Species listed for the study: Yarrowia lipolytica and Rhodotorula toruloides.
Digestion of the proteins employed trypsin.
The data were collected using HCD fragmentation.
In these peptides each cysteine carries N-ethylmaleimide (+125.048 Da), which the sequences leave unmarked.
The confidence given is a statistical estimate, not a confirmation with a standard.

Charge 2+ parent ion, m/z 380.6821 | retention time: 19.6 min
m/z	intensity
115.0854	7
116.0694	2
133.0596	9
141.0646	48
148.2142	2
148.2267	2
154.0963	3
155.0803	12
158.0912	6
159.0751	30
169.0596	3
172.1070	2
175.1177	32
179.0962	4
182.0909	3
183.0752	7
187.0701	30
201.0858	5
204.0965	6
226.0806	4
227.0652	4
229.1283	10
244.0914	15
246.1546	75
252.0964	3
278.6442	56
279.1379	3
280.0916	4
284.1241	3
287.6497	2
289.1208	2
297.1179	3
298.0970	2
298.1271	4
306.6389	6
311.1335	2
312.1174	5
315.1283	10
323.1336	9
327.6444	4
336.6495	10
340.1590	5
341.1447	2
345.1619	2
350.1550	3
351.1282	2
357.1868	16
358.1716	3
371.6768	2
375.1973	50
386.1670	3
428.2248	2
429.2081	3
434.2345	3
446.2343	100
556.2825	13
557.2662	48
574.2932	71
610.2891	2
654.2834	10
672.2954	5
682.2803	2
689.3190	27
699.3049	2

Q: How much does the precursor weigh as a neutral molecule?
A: Neutral mass = 2 × (m/z − 1.00728) = 759.350 Da.

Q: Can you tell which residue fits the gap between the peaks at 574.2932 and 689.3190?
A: gap=115.0258; residue=aspartate (D); residue mass=115.0269

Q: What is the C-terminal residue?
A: Arginine, symbol R.

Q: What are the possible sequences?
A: ADQAEAR
Conf.: near certain, 99%

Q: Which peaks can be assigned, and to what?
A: 158.0912 y1-NH3+, 159.0751 a2+, 169.0596 b2-H2O+, 175.1177 y1+, 183.0752 internal-AE-H2O, 187.0701 b2+, 201.0858 internal-AE, 229.1283 y2-NH3+, 244.0914 internal-DQ, 246.1546 y2+, 278.6442 y5-H2O++, 279.1379 y5-NH3++, 287.6497 y5++, 297.1179 b3-H2O+, 315.1283 b3+, 336.6495 y6-NH3++, 345.1619 y6++, 357.1868 y3-H2O+, 358.1716 y3-NH3+, 371.6768 parent-H2O++, 375.1973 y3+, 386.1670 b4+, 428.2248 y4-H2O+, 429.2081 y4-NH3+, 446.2343 y4+, 556.2825 y5-H2O+, 557.2662 y5-NH3+, 574.2932 y5+, 672.2954 y6-NH3+, 689.3190 y6+

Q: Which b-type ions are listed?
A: b2, b3 and b4.

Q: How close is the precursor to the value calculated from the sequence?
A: m/z calculated: 380.6828. Resulting error: -1.9 ppm.

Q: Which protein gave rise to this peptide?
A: 60S ribosomal protein l19 (Rt10032_c01g0106, A0A511K6X1, Rhodotorula toruloides), residues 163 to 169 (other genes whose proteins hold it: 2).

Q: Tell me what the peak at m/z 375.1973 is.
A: m/z 375.1973 corresponds to y3+, i.e. the last 3 residues (EAR), charge 1+.